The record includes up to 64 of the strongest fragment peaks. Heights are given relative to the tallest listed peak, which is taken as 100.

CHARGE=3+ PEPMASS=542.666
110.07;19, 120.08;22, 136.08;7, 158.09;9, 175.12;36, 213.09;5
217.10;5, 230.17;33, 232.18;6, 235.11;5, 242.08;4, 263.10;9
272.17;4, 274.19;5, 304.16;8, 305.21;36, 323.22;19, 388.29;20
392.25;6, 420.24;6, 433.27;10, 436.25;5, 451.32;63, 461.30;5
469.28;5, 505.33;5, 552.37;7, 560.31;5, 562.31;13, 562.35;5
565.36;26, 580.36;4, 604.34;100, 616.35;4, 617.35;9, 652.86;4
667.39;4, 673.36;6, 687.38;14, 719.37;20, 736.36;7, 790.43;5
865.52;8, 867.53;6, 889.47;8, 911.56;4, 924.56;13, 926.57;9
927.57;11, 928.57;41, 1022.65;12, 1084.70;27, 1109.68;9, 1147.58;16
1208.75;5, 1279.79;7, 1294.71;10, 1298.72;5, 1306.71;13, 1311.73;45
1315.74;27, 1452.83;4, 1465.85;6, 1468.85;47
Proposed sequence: (+304.21)-K(+304.21)GLN(+0.98)SVATAR
ID confidence: confident
Also possible: none
Elemental formula: C58[13C]14H126N16[15N]4O21; Calculated mass: 1624.9758 Da; Source protein: Epoxide hydrolase 1 (Ephx1, Q9D379); Location: 197-206; Taxon: Mus musculus; Measured neutral mass: 1624.976 Da; Order not fixed by the main ion series: G2-L3, T8-A9
Marked peaks:
110.07;19 ?, 120.08;22 ?, 136.08;7 ?, 158.09;9 y(1)-17, 175.12;36 y(1), 213.09;5 ?
217.10;5 ?, 230.17;33 ?, 232.18;6 ?, 235.11;5 ?, 242.08;4 ?, 263.10;9 ?
272.17;4 ?, 274.19;5 ?, 304.16;8 ?, 305.21;36 tag ion, 323.22;19 ?, 388.29;20 ?
392.25;6 ?, 420.24;6 ?, 433.27;10 ?, 436.25;5 ?, 451.32;63 ?, 461.30;5 ?
469.28;5 ?, 505.33;5 ?, 552.37;7 ?, 560.31;5 ?, 562.31;13 ?, 562.35;5 ?
565.36;26 ?, 580.36;4 ?, 604.34;100 y(6), 616.35;4 ?, 617.35;9 ?, 652.86;4 ?
667.39;4 ?, 673.36;6 ?, 687.38;14 ?, 719.37;20 y(7), 736.36;7 ?, 790.43;5 ?
865.52;8 ?, 867.53;6 ?, 889.47;8 y(9), 911.56;4 ?, 924.56;13 ?, 926.57;9 ?
927.57;11 ?, 928.57;41 ?, 1022.65;12 b(4), 1084.70;27 ?, 1109.68;9 b(5), 1147.58;16 ?
1208.75;5 b(6), 1279.79;7 b(7), 1294.71;10 ?, 1298.72;5 ?, 1306.71;13 ?, 1311.73;45 ?
1315.74;27 ?, 1452.83;4 ?, 1465.85;6 ?, 1468.85;47 ?

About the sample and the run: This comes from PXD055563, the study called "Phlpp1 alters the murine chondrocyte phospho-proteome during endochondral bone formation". Sample organism: Mus musculus. Recorded for this sample: material: chondrocytes; extract: total protein (unenriched); fraction: 11. The peptides come from proteins digested with trypsin. The mass spectrometer was Orbitrap Fusion Lumos.